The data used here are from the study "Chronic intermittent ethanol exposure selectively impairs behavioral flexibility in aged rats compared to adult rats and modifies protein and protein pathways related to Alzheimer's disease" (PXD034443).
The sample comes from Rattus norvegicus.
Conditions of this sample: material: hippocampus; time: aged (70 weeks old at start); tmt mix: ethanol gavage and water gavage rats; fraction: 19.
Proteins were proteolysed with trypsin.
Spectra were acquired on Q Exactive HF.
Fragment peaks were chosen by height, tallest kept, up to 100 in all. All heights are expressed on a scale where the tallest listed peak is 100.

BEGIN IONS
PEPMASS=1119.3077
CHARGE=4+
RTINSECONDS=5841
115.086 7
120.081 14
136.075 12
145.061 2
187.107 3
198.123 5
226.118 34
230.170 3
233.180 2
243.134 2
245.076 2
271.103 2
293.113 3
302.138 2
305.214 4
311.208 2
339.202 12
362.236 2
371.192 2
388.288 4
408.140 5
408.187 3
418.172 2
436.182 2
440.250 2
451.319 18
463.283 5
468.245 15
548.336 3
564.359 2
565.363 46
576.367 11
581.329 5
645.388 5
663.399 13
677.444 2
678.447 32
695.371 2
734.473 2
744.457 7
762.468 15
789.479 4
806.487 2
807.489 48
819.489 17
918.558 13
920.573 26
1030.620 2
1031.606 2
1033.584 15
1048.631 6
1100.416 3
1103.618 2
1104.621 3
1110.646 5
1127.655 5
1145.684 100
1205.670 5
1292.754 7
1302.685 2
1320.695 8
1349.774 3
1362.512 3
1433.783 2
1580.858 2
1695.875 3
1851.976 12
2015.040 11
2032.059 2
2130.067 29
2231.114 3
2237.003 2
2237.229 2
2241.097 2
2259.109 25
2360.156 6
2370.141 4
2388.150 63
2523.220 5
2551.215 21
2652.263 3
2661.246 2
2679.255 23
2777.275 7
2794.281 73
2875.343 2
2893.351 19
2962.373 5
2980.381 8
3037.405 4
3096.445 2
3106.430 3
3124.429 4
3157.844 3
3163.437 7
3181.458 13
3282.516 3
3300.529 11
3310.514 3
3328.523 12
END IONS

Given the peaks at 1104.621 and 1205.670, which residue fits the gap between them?
With a residue mass of 101.048, threonine (T) matches the gap of 101.049.

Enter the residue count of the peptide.
It has 35 residues.

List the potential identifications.
(tmtpro)-GTISVGVDATDLFDRYDEEYEDVSGSGFPQIEINK(tmtpro) (confidence 0.99)

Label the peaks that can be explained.
F immonium = 120.081 | Y immonium = 136.075 | internal SG = 145.061 | internal SV = 187.107 | internal PQ-28 = 198.123 | internal PQ = 226.118 | internal IE = 243.134 | internal DE = 245.076 | internal EY = 293.113 | intact tag = 305.214 | internal PQI = 339.202 | b1 = 362.236 | internal QIE = 371.192 | internal YDE = 408.140 | y1 = 451.319 | b2 = 463.283 | internal PQIE = 468.245 | y2-17 = 548.336 | y2 = 565.363 | b3 = 576.367 | internal PQIEI = 581.329 | b4-18 = 645.388 | b4 = 663.399 | y3 = 678.447 | internal PQIEIN = 695.371 | a5 = 734.473 | b5-18 = 744.457 | b5 = 762.468 | y4-18 = 789.479 | y4 = 807.489 | b6 = 819.489 | b7 = 918.558 | y5 = 920.573 | y6-18 = 1030.620 | y6-17 = 1031.606 | b8 = 1033.584 | y6 = 1048.631 | b9 = 1104.621 | y7 = 1145.684 | b10 = 1205.670 | y8 = 1292.754 | b11-18 = 1302.685 | b11 = 1320.695 | y9 = 1349.774 | b12 = 1433.783 | b13 = 1580.858 | b14 = 1695.875 | b15 = 1851.976 | b16 = 2015.040 | b17 = 2130.067 | a18 = 2231.114 | b18-18 = 2241.097 | b18 = 2259.109 | a19 = 2360.156 | b19-18 = 2370.141 | b19 = 2388.150 | a20 = 2523.220 | b20 = 2551.215 | b22-18 = 2777.275

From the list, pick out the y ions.
y1, y2, y3, y4, y5, y6, y7, y8 and y9.

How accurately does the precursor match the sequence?
The calculated m/z equals 1119.3072; accordingly, the error equals +0.4 ppm.

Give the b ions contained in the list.
b1, b2, b3, b4, b5, b6, b7, b8, b9, b10, b11, b12, b13, b14, b15, b16, b17, b18, b19 and b20.